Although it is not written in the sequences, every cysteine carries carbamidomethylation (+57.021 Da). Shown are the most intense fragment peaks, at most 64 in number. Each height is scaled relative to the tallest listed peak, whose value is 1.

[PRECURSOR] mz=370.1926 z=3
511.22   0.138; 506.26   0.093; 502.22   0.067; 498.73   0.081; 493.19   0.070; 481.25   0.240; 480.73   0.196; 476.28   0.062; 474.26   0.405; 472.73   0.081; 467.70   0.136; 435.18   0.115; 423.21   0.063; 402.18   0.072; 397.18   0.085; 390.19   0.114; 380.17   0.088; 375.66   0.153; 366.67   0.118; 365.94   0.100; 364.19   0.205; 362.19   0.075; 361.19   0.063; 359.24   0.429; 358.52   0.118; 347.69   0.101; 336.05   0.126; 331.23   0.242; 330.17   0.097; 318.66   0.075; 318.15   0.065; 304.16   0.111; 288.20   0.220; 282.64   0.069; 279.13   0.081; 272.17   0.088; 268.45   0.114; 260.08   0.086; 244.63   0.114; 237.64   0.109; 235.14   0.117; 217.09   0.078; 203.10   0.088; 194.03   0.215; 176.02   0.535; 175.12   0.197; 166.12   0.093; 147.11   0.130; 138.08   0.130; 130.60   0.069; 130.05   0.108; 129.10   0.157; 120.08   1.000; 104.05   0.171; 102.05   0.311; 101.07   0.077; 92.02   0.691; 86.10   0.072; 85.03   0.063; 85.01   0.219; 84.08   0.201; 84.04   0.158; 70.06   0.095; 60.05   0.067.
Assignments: {"imm K-NH3": 84.08, "imm L/I": 86.10, "imm E": 102.05, "imm F": 120.08, "y1": 175.12, "y4^2": 237.64, "b4-H2O^2": 244.63, "y2": 288.20, "b5^2": 318.15, "y3": 359.24, "p-H2O^3": 364.19, "b6-H2O^2": 366.67, "b6^2": 375.66, "b7-H2O^2": 402.18, "y8-NH3^2": 472.73, "y4": 474.26, "y8^2": 481.25, "b4": 506.26}
Putative IDs:
- FKTEEDAIR - 99%
Calculated mass: 1107.5560 Da
Precursor error: -0.1 ppm
Bonds covered: 6 of 8
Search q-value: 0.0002
Source protein: Succinate-semialdehyde dehydrogenase, mitochondrial (L484_019240, W9QR14)
Position in protein: 350-358
Measured neutral mass: 1107.556 Da

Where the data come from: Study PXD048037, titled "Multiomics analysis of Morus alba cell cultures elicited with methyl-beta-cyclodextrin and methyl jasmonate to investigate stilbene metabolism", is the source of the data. Taxonomy: Morus alba. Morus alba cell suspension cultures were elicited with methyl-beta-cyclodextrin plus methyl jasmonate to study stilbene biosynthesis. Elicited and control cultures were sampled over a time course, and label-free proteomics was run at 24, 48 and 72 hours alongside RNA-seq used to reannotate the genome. Conditions of this sample: material: suspension culture cells; extract: total protein, phenol extraction, tryptic digest. Protein digestion was performed with trypsin. Acquisition: CID on 6550 iFunnel Q-TOF LC/MS.